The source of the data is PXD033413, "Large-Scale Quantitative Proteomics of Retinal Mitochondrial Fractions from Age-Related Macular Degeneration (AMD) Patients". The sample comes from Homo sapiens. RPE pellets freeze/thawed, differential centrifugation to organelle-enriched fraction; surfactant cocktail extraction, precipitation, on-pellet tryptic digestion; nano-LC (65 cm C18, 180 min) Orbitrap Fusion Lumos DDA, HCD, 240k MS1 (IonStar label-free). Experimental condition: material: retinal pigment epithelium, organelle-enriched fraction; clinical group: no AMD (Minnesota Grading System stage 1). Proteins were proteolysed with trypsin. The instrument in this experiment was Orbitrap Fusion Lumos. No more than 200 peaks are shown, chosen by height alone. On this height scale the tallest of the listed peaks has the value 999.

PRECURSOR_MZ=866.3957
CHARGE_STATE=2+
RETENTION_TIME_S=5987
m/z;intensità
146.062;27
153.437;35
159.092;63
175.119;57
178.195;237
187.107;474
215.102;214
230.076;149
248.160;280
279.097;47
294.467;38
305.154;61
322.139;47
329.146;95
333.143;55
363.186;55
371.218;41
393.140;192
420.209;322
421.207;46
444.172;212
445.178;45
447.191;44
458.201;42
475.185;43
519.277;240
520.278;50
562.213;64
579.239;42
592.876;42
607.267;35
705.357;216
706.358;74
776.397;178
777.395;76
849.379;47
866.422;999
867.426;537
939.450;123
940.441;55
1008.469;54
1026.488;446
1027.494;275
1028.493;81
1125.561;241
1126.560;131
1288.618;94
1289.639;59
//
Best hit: unassigned
Precursor neutral mass: 1730.777 Da